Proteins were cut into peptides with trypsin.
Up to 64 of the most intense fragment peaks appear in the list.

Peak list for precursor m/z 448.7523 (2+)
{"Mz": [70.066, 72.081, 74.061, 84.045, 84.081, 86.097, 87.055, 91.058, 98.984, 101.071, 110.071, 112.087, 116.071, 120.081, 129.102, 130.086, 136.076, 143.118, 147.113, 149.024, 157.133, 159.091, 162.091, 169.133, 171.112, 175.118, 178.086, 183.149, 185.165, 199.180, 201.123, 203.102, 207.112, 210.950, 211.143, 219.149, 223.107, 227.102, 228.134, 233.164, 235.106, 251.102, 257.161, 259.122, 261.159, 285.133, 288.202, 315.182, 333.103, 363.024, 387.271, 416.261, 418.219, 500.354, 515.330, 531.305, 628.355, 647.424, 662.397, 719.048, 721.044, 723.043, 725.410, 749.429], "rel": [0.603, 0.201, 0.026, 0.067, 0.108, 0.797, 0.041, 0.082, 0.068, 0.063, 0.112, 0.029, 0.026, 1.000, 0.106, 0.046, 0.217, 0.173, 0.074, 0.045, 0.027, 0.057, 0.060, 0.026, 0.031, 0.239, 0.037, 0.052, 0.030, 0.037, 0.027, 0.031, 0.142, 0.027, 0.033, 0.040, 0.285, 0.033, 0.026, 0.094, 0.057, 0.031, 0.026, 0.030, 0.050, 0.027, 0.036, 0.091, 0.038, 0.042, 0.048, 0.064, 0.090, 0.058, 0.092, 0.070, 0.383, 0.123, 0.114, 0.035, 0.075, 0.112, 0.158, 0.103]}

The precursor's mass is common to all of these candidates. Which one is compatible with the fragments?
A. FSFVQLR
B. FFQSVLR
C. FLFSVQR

Candidate A: FSFVQLR.

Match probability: 99%
Fragment ions:
  72.08 imm. V
  84.05 imm. Q-NH3
  86.10 imm. L/I
  101.07 imm. Q
  112.09 imm. R-NH3
  120.08 imm. F
  175.12 y1
  207.11 a2
  235.11 b2
  288.20 y2
  416.26 y3
  515.33 y4
  662.40 y5
  749.43 y6